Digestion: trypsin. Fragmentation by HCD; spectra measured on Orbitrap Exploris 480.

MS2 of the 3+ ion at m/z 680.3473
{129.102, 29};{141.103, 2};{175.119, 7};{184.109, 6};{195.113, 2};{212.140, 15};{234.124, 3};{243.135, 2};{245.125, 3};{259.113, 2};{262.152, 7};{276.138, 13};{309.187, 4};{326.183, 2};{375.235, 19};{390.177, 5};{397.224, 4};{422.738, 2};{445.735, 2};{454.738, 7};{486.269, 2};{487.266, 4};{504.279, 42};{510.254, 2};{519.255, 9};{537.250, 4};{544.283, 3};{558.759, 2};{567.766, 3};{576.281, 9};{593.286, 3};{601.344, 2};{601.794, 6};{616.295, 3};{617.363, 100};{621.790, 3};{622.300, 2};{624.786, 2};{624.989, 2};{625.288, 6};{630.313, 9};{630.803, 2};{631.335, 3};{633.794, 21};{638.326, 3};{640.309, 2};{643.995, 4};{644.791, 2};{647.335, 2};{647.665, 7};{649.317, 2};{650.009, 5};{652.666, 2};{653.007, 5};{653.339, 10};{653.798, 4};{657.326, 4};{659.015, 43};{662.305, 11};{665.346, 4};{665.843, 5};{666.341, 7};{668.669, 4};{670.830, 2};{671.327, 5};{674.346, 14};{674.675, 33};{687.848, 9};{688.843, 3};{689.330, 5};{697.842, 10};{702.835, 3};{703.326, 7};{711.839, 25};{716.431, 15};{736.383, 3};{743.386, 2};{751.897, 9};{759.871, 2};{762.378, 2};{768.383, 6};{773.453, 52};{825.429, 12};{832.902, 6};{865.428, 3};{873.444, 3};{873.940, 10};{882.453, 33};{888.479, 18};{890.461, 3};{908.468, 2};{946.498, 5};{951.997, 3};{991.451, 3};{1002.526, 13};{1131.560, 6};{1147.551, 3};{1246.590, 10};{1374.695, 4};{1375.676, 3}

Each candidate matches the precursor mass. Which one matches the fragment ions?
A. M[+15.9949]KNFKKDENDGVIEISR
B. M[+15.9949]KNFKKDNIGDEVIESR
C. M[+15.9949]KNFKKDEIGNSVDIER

Answer: A, M[+15.9949]KNFKKDENDGVIEISR. A count of matched b and y ions gives 32 for A, 19 for B and 19 for C.

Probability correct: 99%
Matched peaks: 175.119 is y(1); 212.140 is b(2)-CH4SO; 243.135 is int(IE); 245.125 is y(2)-NH3; 259.113 is b(2)-NH3; 262.152 is y(2); 276.138 is b(2); 309.187 is y(5)^2; 326.183 is b(3)-CH4SO; 375.235 is y(3); 390.177 is b(3); 397.224 is b(6)^2; 445.735 is b(7)-H2O^2; 454.738 is b(7)^2; 486.269 is y(4)-H2O; 504.279 is y(4); 510.254 is b(8)-H2O^2; 519.255 is b(8)^2; 537.250 is b(4); 567.766 is b(9)-NH3^2; 576.281 is b(9)^2; 601.344 is b(5)-CH4SO; 617.363 is y(5); 624.786 is b(10)-H2O^2; 631.335 is y(16)^3; 633.794 is b(10)^2; 647.335 is b(5)-H2O; 653.798 is b(11)-NH3^2; 659.015 is p-CH4SO^3; 662.305 is b(11)^2; 665.346 is b(5); 674.346 is p-H2O^3; 674.675 is p-NH3^3; 687.848 is y(12)^2; 702.835 is b(12)-H2O^2; 703.326 is b(12)-NH3^2; 711.839 is b(12)^2; 716.431 is y(6); 743.386 is y(13)-NH3^2; 751.897 is y(13)^2; 759.871 is b(13)-NH3^2; 768.383 is b(13)^2; 773.453 is y(7); 825.429 is y(14)^2; 832.902 is b(14)^2; 873.444 is y(15)-H2O^2; 873.940 is y(15)-NH3^2; 882.453 is y(15)^2; 888.479 is y(8); 890.461 is b(7)-H2O; 908.468 is b(7); 946.498 is y(16)^2; 1002.526 is y(9); 1131.560 is y(10); 1246.590 is y(11); 1374.695 is y(12)